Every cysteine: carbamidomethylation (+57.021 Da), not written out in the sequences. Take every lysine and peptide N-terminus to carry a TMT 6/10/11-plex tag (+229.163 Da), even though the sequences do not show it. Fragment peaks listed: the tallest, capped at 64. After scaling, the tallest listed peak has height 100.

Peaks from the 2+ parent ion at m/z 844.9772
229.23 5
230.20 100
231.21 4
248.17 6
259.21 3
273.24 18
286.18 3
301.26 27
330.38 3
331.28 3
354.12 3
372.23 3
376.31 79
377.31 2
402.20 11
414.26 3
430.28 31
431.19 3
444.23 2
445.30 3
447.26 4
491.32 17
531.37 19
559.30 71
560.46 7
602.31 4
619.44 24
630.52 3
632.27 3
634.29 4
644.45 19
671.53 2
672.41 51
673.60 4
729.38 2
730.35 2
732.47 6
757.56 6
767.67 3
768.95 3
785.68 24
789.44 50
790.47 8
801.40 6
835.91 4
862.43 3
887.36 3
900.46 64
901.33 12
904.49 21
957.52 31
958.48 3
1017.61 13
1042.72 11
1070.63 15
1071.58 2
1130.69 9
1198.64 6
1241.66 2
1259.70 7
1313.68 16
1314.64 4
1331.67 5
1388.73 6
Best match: AEELLDGIQDK
Conf.: 99%
Modifications: only the fixed ones
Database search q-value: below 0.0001
Taxon: Mus musculus
Measured neutral mass: 1687.940 Da
Order not fixed by the main ion series: none
Ion assignments: a1 (273.24), b1 (301.26), y1 (376.31), y1 M+1 (377.31), a2 (402.20), b2 (430.28), b2 M+1 (431.19), y2 (491.32), a3 (531.37), b3 (559.30), b3 M+1 (560.46), y3-NH3 (602.31), y3 (619.44), y9^2 (630.52), a4 (644.45), b4 (672.41), b4 M+1 (673.60), y4 (732.47), a5 (757.56), b5 (785.68), y5 (789.44), y5 M+1 (790.47), b6 (900.46), b6 M+1 (901.33), y6 (904.49), b7 (957.52), b7 M+1 (958.48), y7 (1017.61), a8 (1042.72), b8 (1070.63), b8 M+1 (1071.58), y8 (1130.69), b9 (1198.64), y9-H2O (1241.66), y9 (1259.70), b10 (1313.68), b10 M+1 (1314.64), y10 (1388.73)

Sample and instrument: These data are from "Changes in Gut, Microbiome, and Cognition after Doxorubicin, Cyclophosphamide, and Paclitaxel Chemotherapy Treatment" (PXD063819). The sample under study is from Mus musculus. The protease here was trypsin. Instrument for these spectra: Orbitrap Eclipse. The fragment scans are low resolution (about ±0.5 m/z).